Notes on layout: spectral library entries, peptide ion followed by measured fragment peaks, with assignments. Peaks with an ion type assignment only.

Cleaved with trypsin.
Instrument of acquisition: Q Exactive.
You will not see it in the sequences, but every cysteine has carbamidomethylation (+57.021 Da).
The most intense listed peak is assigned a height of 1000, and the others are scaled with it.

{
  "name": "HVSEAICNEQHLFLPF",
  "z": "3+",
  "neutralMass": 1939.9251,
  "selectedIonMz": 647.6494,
  "peaks": [[110.071, 488, "immonium H"], [120.081, 65, "immonium F"], [133.043, 21, "immonium C(cam)"], [166.086, 18, "y1"], [209.140, 367, "a2"], [223.155, 23, "internal-HL-CO"], [237.135, 347, "b2"], [251.150, 29, "internal-HL"], [263.139, 1000, "y2"], [324.168, 26, "b3"], [376.223, 29, "y3"], [379.210, 21, "internal-QHL"], [398.219, 20, "internal-HLF"], [404.123, 22, "internal-CNE"], [453.210, 43, "b4"], [520.728, 16, "b9 2+"], [524.246, 107, "b5"], [532.181, 20, "internal-CNEQ"], [637.332, 92, "b6"], [644.280, 20, "b11-H2O 2+"], [644.775, 49, "b11-NH3 2+"], [653.285, 360, "b11 2+"], [709.828, 134, "b12 2+"], [769.364, 41, "a7"], [774.357, 19, "b13-H2O 2+"], [783.361, 32, "b13 2+"], [783.862, 50, "b13 2+ iso1"], [797.363, 33, "b7"], [911.407, 36, "b8"], [1040.445, 61, "b9"], [1150.498, 16, "b10-H2O"], [1151.485, 15, "b10-NH3"], [1168.505, 214, "b10"]]
}
Chance of being right: 0.99